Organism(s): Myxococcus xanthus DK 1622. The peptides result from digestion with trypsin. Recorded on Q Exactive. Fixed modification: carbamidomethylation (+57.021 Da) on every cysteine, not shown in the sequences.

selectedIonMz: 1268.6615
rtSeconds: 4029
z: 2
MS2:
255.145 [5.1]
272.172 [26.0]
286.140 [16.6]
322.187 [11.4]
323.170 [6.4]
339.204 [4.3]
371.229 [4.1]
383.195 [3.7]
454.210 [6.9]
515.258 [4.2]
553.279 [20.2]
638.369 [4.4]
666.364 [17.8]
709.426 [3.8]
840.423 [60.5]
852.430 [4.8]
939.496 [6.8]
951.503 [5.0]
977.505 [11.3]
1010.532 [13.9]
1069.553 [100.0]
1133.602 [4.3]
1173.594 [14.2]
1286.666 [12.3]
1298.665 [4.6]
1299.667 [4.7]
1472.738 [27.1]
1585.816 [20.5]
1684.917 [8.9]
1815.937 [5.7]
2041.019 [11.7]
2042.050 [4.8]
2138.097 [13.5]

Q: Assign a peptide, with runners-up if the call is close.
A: LDGIPPQMVLGELYAVPVEGGEPR
Match confidence: 99%

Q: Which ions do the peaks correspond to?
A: {"255.145": "y(2)-NH3", "272.172": "y(2)", "286.140": "b(3)", "323.170": "int PPQ", "383.195": "int DGIP", "454.210": "int PPQM", "515.258": "y(5)", "553.279": "int PPQMV", "666.364": "int PPQMVL", "840.423": "y(8)", "852.430": "b(8)", "939.496": "y(9)", "951.503": "b(9)", "1010.532": "y(10)", "1069.553": "y(20) 2+", "1173.594": "y(11)", "1286.666": "y(12)", "1472.738": "y(14)", "1585.816": "y(15)", "1815.937": "y(17)", "2138.097": "y(20)"}